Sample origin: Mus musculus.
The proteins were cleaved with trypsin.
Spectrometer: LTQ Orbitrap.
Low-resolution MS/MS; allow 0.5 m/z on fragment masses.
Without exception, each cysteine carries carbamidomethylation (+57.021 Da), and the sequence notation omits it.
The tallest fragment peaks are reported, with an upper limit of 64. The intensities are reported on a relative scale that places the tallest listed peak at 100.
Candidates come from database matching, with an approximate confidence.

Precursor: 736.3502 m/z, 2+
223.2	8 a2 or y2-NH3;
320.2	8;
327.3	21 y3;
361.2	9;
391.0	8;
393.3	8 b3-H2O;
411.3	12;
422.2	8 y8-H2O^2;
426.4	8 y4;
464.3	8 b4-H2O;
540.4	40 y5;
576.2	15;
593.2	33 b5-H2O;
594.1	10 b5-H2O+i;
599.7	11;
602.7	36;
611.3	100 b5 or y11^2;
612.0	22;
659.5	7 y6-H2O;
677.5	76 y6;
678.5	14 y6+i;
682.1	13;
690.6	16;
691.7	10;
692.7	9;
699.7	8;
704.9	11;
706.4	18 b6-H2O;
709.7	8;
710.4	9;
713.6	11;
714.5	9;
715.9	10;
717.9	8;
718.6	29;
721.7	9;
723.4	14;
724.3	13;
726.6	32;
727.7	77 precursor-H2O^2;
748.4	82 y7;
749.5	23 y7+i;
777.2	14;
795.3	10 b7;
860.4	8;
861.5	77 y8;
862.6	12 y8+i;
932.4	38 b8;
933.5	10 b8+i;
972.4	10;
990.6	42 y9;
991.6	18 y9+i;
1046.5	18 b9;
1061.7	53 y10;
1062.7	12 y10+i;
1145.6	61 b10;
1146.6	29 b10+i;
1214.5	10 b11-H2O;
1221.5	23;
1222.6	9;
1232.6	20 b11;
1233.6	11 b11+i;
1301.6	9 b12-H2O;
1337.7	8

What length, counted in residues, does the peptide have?
Number of residues: 13.

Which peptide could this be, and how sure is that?
#1 SYCAEIAHNVSSK(+6.02) (99%)

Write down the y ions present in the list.
y3, y4, y5, y6, y7, y8, y9 and y10.